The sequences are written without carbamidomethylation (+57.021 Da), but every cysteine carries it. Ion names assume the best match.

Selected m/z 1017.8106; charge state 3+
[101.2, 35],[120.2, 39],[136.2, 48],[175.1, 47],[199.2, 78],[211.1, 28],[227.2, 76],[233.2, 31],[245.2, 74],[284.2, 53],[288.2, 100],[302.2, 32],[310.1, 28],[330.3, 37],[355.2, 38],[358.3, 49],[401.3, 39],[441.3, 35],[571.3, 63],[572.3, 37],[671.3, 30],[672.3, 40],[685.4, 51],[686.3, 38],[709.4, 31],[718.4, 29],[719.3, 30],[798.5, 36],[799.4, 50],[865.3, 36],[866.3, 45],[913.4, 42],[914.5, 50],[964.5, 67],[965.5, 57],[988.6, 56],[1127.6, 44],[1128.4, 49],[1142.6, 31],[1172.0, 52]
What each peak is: {"y(1)": 175.1, "y(2)": 288.2, "y(5)": 571.3, "y(6)": 685.4, "y(7)": 798.5, "y(8)": 913.4, "y(16)++": 914.5, "b(7)": 718.4, "b(8)": 865.3, "b(9)": 964.5, "a(2)": 211.1, "b(10) or b(20)++": 1127.6, "immonium F": 120.2, "immonium Y": 136.2}
Possible identities:
- HTSFSSAFVYPEVDDDIDIDINPADLR - very likely, 90%
Modifications: none; Formula: C135H199N33O48; Theoretical neutral mass: 3050.4145 Da; Cleavages seen: 10 of 26; Measured neutral mass: 3050.410 Da; Order not fixed by the main ion series: H1-A7, Y10-P11, E12-I19, P23-D25

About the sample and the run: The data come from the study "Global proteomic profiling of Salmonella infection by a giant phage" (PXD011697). The sample was digested using trypsin. Spectra from Orbitrap Fusion Lumos. Expect fragment mass errors of up to 0.5 m/z.